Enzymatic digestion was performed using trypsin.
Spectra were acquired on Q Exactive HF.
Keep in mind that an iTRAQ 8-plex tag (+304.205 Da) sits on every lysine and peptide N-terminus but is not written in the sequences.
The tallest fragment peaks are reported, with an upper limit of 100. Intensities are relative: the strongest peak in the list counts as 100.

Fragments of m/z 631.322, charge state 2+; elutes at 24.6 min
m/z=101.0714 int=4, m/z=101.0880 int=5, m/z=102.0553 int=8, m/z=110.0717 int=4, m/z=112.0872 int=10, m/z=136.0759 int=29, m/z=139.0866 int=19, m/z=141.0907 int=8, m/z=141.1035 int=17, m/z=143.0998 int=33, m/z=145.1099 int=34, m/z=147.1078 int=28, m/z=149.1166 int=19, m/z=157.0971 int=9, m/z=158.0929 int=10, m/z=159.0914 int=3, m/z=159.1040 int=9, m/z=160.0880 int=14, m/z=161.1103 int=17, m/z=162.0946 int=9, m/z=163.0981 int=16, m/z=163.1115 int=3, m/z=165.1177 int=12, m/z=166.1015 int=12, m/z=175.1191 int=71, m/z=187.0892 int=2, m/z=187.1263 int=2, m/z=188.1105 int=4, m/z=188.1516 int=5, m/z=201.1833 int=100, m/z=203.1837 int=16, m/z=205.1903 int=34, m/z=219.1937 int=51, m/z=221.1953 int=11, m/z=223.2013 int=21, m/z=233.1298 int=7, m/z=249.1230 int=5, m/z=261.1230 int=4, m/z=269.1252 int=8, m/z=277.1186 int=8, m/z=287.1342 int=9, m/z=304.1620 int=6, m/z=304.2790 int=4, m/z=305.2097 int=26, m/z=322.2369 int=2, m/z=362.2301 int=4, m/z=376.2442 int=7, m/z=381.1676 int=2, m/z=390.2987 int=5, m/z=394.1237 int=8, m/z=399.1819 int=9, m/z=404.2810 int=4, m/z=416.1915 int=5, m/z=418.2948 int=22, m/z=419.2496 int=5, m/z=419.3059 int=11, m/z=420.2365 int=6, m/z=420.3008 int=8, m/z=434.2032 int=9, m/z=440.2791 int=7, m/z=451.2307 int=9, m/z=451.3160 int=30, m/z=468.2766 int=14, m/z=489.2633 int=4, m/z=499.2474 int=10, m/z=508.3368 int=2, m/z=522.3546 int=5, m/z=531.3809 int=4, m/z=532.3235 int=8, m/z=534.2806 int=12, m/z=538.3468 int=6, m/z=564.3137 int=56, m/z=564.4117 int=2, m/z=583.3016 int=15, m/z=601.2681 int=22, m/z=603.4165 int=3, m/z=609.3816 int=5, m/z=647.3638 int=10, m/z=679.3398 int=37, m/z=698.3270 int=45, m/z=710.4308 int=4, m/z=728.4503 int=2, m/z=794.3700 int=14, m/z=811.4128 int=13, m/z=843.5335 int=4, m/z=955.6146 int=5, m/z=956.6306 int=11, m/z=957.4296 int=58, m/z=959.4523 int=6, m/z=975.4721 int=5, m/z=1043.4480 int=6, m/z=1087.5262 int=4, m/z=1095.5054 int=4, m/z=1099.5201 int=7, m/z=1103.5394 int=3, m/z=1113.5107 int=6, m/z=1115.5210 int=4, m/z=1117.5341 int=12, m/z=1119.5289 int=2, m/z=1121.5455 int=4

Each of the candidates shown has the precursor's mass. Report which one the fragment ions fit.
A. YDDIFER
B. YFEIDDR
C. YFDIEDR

A.

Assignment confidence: very strong, 99%
Matched peaks: {"175.1191": "y1", "304.1620": "y2", "451.2307": "y3", "564.3137": "y4", "679.3398": "y5", "794.3700": "y6", "468.2766": "b1", "583.3016": "b2", "698.3270": "b3", "811.4128": "b4", "1087.5262": "b6", "158.0929": "y1-17", "287.1342": "y2-17", "434.2032": "y3-17", "440.2791": "a1", "102.0553": "immonium E", "112.0872": "immonium R-17", "136.0759": "immonium Y"}